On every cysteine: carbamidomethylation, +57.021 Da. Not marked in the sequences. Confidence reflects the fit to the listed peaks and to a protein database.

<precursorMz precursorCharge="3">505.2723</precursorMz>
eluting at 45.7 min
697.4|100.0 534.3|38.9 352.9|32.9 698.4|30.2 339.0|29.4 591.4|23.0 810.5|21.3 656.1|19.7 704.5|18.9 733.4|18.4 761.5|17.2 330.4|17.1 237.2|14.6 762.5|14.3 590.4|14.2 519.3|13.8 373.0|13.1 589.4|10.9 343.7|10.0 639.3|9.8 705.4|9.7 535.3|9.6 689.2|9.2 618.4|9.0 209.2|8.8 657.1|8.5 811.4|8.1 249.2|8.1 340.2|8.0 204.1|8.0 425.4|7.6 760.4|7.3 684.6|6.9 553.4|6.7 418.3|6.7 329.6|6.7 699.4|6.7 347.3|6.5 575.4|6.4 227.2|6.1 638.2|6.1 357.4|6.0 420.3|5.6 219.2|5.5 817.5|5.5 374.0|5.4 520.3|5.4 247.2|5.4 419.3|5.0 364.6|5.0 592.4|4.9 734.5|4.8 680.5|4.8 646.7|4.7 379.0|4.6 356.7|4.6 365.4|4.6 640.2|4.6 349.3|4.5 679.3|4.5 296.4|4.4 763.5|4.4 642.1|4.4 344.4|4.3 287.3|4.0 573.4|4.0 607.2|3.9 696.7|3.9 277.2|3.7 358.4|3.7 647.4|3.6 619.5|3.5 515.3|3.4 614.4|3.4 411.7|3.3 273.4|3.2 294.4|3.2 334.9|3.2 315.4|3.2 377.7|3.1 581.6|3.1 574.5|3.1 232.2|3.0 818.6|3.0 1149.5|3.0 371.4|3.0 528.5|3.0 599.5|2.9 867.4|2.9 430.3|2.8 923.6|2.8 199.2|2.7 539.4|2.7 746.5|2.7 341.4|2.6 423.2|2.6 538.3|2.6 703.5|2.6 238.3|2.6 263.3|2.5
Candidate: HVKPELIYSNEGK (very high)
Modifications: none
Elemental formula: C68H108N18O21
Explained intensity: 49%
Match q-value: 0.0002
Neutral mass: 1512.795 Da
Peak annotations: 204.1 (y2), 534.3 (y5), 697.4 (y6), 349.3 (y6++), 810.5 (y7), 923.6 (y8), 575.4 (y10++), 639.3 (y11++), 689.2 (y12++), 237.2 (b2), 704.5 (b6), 352.9 (b6++), 817.5 (b7), 656.1 (b11++), 340.2 (y6-H2O++), 219.2 (b2-H2O), 347.3 (b3-H2O), 573.4 (b5-H2O), 343.7 (b6-H2O++), 209.2 (a2), 591.4 (b5 or b10++), 535.3 (y5 iso1), 698.4 (y6 iso1), 705.4 (b6 iso1), 811.4 (y7 iso1), 818.6 (b7 iso1)

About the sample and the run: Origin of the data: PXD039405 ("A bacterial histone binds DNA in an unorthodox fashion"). Conditions of this sample: organism: Bdellovibrio bacteriovorus; material: cells; extract: sucrose gradient top fraction (soluble cytosolic proteins); method: LTQ Orbitrap Velos, CID, 120 min stepped gradient. Peptides were produced with trypsin as the protease. Peptides were fragmented with CID. Low-resolution MS/MS; allow 0.5 m/z on fragment masses.